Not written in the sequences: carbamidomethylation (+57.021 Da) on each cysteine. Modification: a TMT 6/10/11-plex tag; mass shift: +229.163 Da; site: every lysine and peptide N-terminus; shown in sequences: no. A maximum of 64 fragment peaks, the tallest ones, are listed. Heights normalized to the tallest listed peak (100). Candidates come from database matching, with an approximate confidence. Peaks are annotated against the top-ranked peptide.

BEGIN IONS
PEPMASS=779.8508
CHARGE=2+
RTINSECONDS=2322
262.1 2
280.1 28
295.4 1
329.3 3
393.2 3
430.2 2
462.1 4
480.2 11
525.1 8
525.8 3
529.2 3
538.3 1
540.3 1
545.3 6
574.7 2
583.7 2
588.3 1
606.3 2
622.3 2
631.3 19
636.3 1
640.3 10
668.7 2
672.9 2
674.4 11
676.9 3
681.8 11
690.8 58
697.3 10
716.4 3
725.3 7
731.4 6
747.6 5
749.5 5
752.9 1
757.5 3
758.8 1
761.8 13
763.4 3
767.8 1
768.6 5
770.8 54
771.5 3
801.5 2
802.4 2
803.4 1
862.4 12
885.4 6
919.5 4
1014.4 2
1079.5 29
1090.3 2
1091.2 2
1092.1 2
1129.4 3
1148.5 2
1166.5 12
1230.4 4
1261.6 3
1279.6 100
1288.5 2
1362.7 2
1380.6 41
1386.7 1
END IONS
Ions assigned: 280.1 = y2, 329.3 = b1, 393.2 = y3, 430.2 = b2, 462.1 = y4-H2O, 480.2 = y4, 545.3 = b3, 640.3 = y5, 674.4 = b4, 697.3 = y6, 757.5 = b5-H2O, 770.8 = precursor-H2O++, 862.4 = b6, 885.4 = y8, 919.5 = b7, 1079.5 = b8, 1129.4 = y10, 1148.5 = b9-H2O, 1166.5 = b9, 1230.4 = y11, 1261.6 = b10-H2O, 1279.6 = b10, 1362.7 = b11-H2O, 1380.6 = b11
Proposed sequence: VTDETSGCSLTC [99%]
Theoretical neutral mass: 1557.6854 Da
Precursor mass error: +1.1 ppm
Explained intensity: 65%
Bonds covered: 10 of 11
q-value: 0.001
Measured neutral mass: 1557.687 Da
Peptide ends: one end was not made by the enzyme
Order not shown by the fragments: T5-S6

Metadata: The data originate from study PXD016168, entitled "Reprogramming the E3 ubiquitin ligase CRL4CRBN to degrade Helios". Sample origin: Homo sapiens. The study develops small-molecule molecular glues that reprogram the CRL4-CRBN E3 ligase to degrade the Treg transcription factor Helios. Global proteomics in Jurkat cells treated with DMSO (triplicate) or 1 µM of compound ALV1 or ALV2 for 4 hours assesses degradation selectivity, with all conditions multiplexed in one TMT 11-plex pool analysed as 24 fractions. Recorded for this sample: run type: fraction series; strain: Jurkat; material: cells; health: T-cell acute lymphoblastic leukemia cell line; time: 4 hours; tmt channels: vehicle (DMSO) x3, ALV1 1 µM, ALV2 1 µM; fraction: 4. The digest was prepared with trypsin. Instrument: Orbitrap Fusion Lumos (fragmentation by CID). Fragment masses are of low resolution, good to about 0.5 m/z.